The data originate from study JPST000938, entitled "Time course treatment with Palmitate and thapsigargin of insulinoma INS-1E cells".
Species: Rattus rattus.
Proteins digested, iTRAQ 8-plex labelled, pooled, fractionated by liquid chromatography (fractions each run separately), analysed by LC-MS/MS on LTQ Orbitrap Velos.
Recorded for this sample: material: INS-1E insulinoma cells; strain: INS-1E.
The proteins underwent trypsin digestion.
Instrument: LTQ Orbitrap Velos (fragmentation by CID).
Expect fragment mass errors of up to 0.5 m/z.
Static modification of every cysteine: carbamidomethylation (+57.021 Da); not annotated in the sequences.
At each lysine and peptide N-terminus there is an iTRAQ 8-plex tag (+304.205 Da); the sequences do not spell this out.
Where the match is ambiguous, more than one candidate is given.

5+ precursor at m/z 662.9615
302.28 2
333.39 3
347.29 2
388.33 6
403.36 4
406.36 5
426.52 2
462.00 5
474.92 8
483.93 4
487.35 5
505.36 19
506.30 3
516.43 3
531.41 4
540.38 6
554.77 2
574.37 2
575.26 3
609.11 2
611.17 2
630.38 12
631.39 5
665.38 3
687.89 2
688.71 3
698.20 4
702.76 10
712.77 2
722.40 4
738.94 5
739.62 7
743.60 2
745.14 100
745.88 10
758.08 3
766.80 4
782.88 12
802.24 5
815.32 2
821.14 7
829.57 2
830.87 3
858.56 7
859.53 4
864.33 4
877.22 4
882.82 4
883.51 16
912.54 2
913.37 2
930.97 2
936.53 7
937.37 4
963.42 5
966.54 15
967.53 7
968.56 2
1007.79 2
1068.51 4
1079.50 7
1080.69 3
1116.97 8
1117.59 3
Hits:
1) TVCGEDLPPLTYEQLKDLNLLDR, probability 99%
Mods: only the fixed ones | Explained intensity: 58% | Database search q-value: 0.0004 | Observed mass: 3309.771 Da
What each peak is: y3 = 403.36, y4 = 516.43, y5 = 630.38, y6 = 743.60, y7 = 858.56, y9++ = 702.76, y12++ = 912.54, y16++ = 1116.97, y16+++ = 745.14, y17+++ = 782.88, b1 = 406.36, b2 = 505.36, b3 = 665.38, b4 = 722.40, b6 = 966.54, b7 = 1079.50, b2-H2O = 487.35, b2 iso1 = 506.30, y5 iso1 = 631.39, y7 iso1 = 859.53, b6 iso1 = 967.53, b7 iso1 = 1080.69